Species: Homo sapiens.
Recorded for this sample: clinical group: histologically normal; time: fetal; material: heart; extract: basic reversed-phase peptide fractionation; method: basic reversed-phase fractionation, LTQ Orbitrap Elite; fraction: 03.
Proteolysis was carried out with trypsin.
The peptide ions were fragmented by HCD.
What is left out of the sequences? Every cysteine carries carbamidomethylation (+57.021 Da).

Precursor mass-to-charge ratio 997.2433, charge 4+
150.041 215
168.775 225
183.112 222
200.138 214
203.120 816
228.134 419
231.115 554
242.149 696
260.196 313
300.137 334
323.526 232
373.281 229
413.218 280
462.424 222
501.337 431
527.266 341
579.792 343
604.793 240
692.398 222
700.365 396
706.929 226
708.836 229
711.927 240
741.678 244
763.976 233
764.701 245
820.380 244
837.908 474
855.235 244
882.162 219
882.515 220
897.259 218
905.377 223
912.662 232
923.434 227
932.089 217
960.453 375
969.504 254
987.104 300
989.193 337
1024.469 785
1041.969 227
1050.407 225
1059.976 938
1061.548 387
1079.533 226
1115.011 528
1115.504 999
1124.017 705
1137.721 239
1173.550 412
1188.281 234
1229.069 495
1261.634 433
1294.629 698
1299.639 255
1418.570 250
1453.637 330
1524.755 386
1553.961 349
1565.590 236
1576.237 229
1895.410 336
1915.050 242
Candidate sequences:
  MVSLLQEKNDLQLQVQAEQ(+0.98)DNLADAEERCDQLIK (more likely than not)
  MVSLLQEKNDLQLQVQAEQDN(+0.98)LADAEERCDQLIK (less likely)
Source protein: Myosin-7 (MYH7, P12883); Residues: 877-910; Precursor neutral mass: 3984.944 Da
Annotation, taking the likeliest candidate: y2 +IK 260.196, y3 +L 373.281, y4 +Q 501.337, y8 1061.548, y10 +AE 1261.634, y14 2+ 837.908, y17 2+ +EQ(+0.98)D 1024.469, y18 2+ +A 1059.976, y19 2+ +Q 1124.017, y20 2+ +V 1173.550, b2 +MV 231.115, b10 2+ 579.792, b12 2+ +LQ 700.365, y19-H2O 2+ 1115.011, y19-NH3 2+ 1115.504, y21-NH3 2+ 1229.069, b3-H2O 300.137, b4-H2O 413.218, a2 203.120, internal QV-CO 200.138, internal QV 228.134, internal LQ 242.149